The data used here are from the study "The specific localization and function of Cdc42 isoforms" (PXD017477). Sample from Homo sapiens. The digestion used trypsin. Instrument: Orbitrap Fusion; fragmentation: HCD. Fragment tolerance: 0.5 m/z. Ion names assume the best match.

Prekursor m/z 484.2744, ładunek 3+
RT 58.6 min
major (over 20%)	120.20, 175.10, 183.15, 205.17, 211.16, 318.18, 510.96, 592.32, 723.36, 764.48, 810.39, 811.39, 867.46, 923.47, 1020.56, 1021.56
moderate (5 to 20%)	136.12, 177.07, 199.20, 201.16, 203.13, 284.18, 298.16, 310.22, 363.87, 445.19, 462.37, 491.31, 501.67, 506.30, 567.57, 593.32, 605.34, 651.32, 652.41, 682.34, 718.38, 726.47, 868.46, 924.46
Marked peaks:
- 491.31: y(4)
- 592.32: y(5)
- 723.36: y(6)
- 810.39: y(7)
- 923.47: y(8)
- 462.37: y(8)²⁺
- 1020.56: y(9)
- 510.96: y(9)²⁺
- 567.57: y(10)²⁺
- 652.41: y(12)²⁺
- 205.17: b(2)
- 318.18: b(3)
- 177.07: a(2)
- 120.20: immonium F
- 593.32: y(5) 13C
- 811.39: y(7) 13C
- 924.46: y(8) 13C
- 1021.56: y(9) 13C
Suggested sequence: FGLLPLSMTSTRK
How sure: 99%
Molecular formula: C65H111N17O18S
Mass error: -0.0 ppm
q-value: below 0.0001
Taxon: Homo sapiens